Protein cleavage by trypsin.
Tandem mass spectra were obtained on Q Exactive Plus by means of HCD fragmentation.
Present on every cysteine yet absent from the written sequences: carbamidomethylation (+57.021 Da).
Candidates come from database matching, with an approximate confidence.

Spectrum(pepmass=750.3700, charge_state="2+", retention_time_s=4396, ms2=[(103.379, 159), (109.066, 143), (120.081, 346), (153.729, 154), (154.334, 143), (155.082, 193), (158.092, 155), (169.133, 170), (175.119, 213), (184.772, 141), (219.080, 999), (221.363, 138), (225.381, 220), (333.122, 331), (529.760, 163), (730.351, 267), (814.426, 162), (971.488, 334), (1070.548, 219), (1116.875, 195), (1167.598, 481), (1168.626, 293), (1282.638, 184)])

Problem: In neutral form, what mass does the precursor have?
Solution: 1498.725 Da, the result of (m/z minus 1.00728) times 2.

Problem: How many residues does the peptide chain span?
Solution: 13 residues long.

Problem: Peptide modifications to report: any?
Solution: Yes, as follows: oxidation on M1.

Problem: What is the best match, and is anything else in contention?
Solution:
1. M[Oxidation]ANPVQLGSTYFR: 99%

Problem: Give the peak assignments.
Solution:
m/z 175.119: y1
m/z 730.351: y6
m/z 971.488: y8
m/z 1070.548: y9
m/z 1167.598: y10
m/z 219.080: b2
m/z 333.122: b3
m/z 158.092: y1-NH3
m/z 155.082: b2-CH4SO
m/z 120.081: immonium F

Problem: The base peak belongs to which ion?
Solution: The peak at m/z 219.080 is b2: the first 2 residues (MA), charge 1+.

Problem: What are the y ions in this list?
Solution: y1, y6, y8, y9 and y10.